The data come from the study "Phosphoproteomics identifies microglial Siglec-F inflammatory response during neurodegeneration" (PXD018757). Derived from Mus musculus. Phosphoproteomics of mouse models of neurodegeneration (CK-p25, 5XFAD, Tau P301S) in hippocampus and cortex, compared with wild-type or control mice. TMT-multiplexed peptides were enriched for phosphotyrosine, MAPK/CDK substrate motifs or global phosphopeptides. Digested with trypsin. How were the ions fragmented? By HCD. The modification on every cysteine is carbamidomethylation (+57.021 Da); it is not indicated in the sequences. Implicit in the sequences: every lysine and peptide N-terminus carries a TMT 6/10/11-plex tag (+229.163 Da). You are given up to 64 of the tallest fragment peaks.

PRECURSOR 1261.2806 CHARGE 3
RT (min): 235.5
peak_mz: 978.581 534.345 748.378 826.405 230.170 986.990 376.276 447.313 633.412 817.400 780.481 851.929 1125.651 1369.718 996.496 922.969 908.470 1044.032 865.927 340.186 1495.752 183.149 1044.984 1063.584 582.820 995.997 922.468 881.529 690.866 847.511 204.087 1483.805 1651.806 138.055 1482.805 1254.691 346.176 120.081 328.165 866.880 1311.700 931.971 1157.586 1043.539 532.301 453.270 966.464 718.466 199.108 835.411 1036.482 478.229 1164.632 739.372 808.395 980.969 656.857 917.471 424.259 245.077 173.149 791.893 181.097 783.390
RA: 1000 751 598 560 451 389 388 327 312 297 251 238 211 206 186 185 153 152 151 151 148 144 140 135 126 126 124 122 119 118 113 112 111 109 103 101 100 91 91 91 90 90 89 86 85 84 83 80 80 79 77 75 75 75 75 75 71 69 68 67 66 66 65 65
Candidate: MKESETFS[Phospho]DSS[Phospho]PIEIIDEFPTFVSAK, probability 0.95
Modifications: phosphorylation on S8 and phosphorylation on S11 | Molecular formula: C155[13C]12H262N31[15N]3O58P2S | Protein: Reticulon-4 (Rtn4, Q99P72) | Observed mass: 3780.820 Da | Stretches of unproven order: M1-K2, S4-E5, S8-I15
Peaks accounted for:
imm F	120.081
internal PT-18	181.097
internal PT	199.108
cleaved tag	230.170
internal DE	245.077
internal FPT-18	328.165
internal PIE	340.186
internal FPT	346.176
y1	376.276
b3^2	424.259
y2	447.313
internal PIEI	453.270
b5^2	532.301
y3	534.345
b6^2	582.820
y4	633.412
b8-98^2	690.866
b2	718.466
b9-98^2	748.378
y5	780.481
b10-98^2	791.893
b3	847.511
y6	881.529
y7	978.581
b14-98^2	1044.984
b5	1063.584
y8	1125.651
b6	1164.632
y9	1254.691
b7	1311.700
y10	1369.718
y11	1482.805
y11 13C	1483.805
b9-98	1495.752